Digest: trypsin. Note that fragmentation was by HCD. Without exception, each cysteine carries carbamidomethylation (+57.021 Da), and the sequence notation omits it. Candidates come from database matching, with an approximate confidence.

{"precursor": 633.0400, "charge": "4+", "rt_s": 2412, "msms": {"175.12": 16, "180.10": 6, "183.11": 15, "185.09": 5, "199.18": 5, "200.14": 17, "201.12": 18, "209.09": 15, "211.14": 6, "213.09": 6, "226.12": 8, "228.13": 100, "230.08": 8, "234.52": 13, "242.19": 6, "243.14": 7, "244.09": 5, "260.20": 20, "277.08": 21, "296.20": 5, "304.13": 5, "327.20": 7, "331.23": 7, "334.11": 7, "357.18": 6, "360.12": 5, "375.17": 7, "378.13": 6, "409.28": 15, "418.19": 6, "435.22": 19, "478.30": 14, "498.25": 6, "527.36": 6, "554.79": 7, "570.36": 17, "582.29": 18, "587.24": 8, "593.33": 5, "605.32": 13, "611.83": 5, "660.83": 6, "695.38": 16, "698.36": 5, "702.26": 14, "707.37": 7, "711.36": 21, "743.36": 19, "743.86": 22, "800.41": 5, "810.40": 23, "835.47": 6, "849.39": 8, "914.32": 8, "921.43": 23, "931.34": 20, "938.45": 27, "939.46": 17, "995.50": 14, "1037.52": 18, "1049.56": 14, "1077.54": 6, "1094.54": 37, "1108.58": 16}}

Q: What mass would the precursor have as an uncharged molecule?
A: Neutral mass: 2528.131 Da; formula: (m/z − 1.00728) × 4.

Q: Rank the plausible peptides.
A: NKNDDDNDIM[Oxidation]ETLCKNDFALK (confidence 0.90)

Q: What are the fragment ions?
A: {"226.12": "b2-17", "242.19": "y2-18", "243.14": "b2", "260.20": "y2", "331.23": "y3", "357.18": "b3", "360.12": "int(M[Oxidation]ET-18)", "375.17": "int(TLC)", "378.13": "int(M[Oxidation]ET)", "478.30": "y4", "498.25": "y8^2", "554.79": "y9^2", "587.24": "b5", "593.33": "y5", "605.32": "y10^2", "660.83": "y11-18^2", "702.26": "b6", "707.37": "y6", "711.36": "y12-64^2", "743.36": "y12^2", "743.86": "y12^2+i", "835.47": "y7", "914.32": "b8-17", "931.34": "b8", "995.50": "y8", "1108.58": "y9"}

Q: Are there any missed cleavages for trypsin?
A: Missed sites: 2, after K2 and K15.

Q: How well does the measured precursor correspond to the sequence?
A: The calculated value is m/z 633.0363, and the resulting error is +5.9 ppm.

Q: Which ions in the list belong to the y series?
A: y2, y3, y4, y5, y6, y7, y8, y9, y10 and y12.